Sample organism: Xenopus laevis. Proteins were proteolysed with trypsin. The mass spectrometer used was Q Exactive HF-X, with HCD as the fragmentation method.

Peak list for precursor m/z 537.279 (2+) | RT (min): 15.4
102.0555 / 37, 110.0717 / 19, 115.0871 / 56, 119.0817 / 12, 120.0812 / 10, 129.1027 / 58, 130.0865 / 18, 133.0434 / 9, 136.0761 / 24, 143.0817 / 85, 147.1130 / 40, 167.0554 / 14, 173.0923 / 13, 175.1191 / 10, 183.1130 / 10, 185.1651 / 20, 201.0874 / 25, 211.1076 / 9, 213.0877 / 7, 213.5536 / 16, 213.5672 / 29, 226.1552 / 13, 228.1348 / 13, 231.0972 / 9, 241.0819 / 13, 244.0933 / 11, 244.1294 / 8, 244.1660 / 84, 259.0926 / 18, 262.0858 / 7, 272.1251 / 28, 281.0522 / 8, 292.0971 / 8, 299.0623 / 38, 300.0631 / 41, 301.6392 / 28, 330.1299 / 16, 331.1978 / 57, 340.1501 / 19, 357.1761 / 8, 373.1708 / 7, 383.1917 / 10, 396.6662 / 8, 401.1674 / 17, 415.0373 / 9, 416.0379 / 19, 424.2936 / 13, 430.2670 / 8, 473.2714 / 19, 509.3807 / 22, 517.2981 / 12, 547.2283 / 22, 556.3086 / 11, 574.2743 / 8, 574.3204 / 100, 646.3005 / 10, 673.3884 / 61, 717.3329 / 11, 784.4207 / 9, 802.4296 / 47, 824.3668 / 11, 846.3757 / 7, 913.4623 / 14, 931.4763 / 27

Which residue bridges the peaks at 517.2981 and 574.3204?
Subtraction gives 57.0223, which matches the residue mass of glycine (G) (57.0215).

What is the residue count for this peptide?
Length: 11 residues.

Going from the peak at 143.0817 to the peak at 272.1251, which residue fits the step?
Difference 129.0434, in line with glutamate (E) (residue mass 129.0426).

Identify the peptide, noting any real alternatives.
AAEEVGSVSPK - almost certain, 99%

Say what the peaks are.
immonium E at 102.06; a2 at 115.09; y1-H2O at 129.10; y1-NH3 at 130.09; b2 at 143.08; y1 at 147.11; int AE-CO at 173.09; int AE at 201.09; y2-H2O at 226.16; int EE-CO at 231.10; int EE-H2O at 241.08; a3 at 244.13; y2 at 244.17; int EE at 259.09; b3 at 272.13; int AEE at 330.13; y3 at 331.20; a4 at 373.17; b4 at 401.17; y4 at 430.27; y5 at 517.30; y6-H2O at 556.31; y6 at 574.32; y7 at 673.39; y8-H2O at 784.42; y8 at 802.43; y9-H2O at 913.46; y9 at 931.48

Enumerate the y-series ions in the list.
y1, y2, y3, y4, y5, y6, y7, y8 and y9.

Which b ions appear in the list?
b2, b3 and b4.

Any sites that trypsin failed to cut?
Zero missed sites.